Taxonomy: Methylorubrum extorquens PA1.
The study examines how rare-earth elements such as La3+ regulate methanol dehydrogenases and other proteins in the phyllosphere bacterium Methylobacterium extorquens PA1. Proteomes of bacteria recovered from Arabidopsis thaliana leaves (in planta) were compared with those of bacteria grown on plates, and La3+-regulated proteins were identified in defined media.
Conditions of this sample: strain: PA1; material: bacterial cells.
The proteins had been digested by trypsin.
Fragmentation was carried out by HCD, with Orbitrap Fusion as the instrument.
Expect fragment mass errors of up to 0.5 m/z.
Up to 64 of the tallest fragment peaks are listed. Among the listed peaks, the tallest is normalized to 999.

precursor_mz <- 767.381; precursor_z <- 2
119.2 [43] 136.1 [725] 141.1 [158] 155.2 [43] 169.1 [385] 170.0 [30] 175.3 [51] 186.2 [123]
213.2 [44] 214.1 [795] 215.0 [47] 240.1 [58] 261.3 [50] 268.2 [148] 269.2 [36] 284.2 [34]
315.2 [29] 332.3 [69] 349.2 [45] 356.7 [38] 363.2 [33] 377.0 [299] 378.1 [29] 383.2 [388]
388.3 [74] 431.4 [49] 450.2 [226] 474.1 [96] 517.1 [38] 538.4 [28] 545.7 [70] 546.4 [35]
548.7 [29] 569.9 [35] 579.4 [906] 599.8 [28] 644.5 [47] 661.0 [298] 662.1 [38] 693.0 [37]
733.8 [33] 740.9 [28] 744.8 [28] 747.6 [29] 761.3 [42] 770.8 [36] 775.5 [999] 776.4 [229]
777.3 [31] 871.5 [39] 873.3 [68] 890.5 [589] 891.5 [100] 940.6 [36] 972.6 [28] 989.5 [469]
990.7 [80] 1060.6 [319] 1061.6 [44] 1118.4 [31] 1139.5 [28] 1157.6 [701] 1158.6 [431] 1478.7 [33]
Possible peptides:
  [+43.0058]-GIYPAVDPLDSTSR - 0.85
Mods: carbamylation on the N-terminus | Formula: C66H104N18O24 | Calculated monoisotopic mass: 1532.7471 Da | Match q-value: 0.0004 | From protein: ATP synthase subunit beta (atpD, A0A1S1P256) | Position in protein: 352-365 | Protein's organism: Methylorubrum extorquens | Precursor neutral mass: 1532.747 Da
What each peak is:
- 175.3: y1
- 363.2: y3
- 450.2: y4
- 775.5: y7
- 388.3: y7²⁺
- 890.5: y8
- 989.5: y9
- 1060.6: y10
- 1157.6: y11
- 579.4: y11²⁺
- 661.0: y12²⁺
- 214.1: b2
- 377.0: b3
- 474.1: b4
- 644.5: b6
- 873.3: y8-NH3
- 972.6: y9-NH3
- 1139.5: y11-H2O
- 186.2: a2
- 349.2: a3
- 136.1: imm Y
- 378.1: b3 13C
- 776.4: y7 13C
- 891.5: y8 13C
- 990.7: y9 13C
- 1061.6: y10 13C
- 1158.6: y11 13C